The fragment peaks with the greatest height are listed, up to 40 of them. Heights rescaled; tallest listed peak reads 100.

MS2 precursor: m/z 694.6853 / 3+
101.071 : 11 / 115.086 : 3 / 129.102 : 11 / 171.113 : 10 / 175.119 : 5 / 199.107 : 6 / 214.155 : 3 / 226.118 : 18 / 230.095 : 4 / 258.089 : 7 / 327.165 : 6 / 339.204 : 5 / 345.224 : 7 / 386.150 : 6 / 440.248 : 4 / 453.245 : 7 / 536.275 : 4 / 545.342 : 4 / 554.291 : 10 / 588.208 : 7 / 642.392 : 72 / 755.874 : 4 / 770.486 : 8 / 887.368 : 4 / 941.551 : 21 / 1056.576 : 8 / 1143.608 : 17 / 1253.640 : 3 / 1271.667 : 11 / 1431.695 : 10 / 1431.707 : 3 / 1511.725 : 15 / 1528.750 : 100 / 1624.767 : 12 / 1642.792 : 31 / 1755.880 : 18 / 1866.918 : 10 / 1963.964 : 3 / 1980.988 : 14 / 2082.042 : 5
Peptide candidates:
1) TPQLNPC(cam)QSDGNKPTVGIR: 99%
Elemental formula: C86H144N28O30S | Monoisotopic mass: 2081.0324 Da | Error: +0.8 ppm | Matched intensity: 94% | Cleavages seen: 15 of 18 | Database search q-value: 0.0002 | Observed mass: 2081.034 Da
Annotation:
y(1): 175.119
y(3): 345.224
y(5): 545.342
y(6): 642.392
y(7): 770.486
y(9): 941.551
y(10): 1056.576
y(11): 1143.608
y(12): 1271.667
y(13): 1431.695
y(14): 1528.750
y(15): 1642.792
y(16): 1755.880
y(18): 1980.988
b(2): 199.107
b(3): 327.165
b(4): 440.248
b(5): 554.291
y(14)-17: 1511.725
y(14)-18^2: 755.874
y(15)-18: 1624.767
y(17)-17: 1866.918
y(18)-17: 1963.964
a(2): 171.113
precursor: 2082.042
int(PQ): 226.118
int(PC(cam)-28): 230.095
int(PC(cam)): 258.089
int(PQL): 339.204
int(PC(cam)Q): 386.150
int(PQLN): 453.245
int(PC(cam)QSD): 588.208
imm. Q: 101.071

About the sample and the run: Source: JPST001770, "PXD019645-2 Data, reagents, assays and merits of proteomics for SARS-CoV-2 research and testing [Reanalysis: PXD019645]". Peptides were generated by digestion with trypsin. Mass spectrometer: Orbitrap Fusion Lumos.